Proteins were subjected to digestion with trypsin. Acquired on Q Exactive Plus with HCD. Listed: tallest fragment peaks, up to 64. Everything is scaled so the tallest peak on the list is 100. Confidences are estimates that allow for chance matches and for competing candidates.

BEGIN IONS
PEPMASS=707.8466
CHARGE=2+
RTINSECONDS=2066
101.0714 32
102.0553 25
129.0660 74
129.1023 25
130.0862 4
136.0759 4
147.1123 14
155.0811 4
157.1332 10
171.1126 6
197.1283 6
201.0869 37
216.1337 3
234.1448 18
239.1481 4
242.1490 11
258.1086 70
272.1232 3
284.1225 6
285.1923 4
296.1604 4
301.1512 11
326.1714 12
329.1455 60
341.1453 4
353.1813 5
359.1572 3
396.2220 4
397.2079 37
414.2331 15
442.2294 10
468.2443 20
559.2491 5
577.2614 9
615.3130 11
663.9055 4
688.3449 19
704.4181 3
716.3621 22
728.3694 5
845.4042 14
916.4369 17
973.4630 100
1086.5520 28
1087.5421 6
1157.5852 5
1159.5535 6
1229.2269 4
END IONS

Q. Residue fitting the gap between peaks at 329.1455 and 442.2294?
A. The step is 113.0839; leucine or isoleucine (L/I) has residue mass 113.0841 and matches it.

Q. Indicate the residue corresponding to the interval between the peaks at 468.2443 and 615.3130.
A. gap=147.0687; residue=phenylalanine (F); residue mass=147.0684

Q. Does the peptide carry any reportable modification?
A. No, none to report.

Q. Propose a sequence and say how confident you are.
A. {"GAEALGAETFAYSK": "firm"}

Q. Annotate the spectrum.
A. 101.0714: a2; 102.0553: imm. E; 129.0660: b2; 129.1023: y1-18; 130.0862: y1-17; 136.0759: imm. Y; 147.1123: y1; 171.1126: internal LG; 201.0869: internal AE; 216.1337: y2-18; 234.1448: y2; 242.1490: internal ALG; 258.1086: b3; 272.1232: internal AEA; 301.1512: a4; 329.1455: b4; 359.1572: internal GAET; 397.2079: y3; 414.2331: a5; 442.2294: b5; 468.2443: y4; 615.3130: y5; 716.3621: y6; 845.4042: y7; 916.4369: y8; 973.4630: y9; 1086.5520: y10; 1157.5852: y11

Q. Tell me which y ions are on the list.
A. y1, y2, y3, y4, y5, y6, y7, y8, y9, y10 and y11.

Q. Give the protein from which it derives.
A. PHB granule-associated protein, phasin2 (CCNA_02242, A0A0H3CBK2), residues 57 to 70.

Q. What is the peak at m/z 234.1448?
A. m/z 234.1448 is due to y2, that is, the last 2 residues (SK), charge 1+.

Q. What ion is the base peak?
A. m/z 973.4630 represents y9, namely the last 9 residues (GAETFAYSK), charge 1+.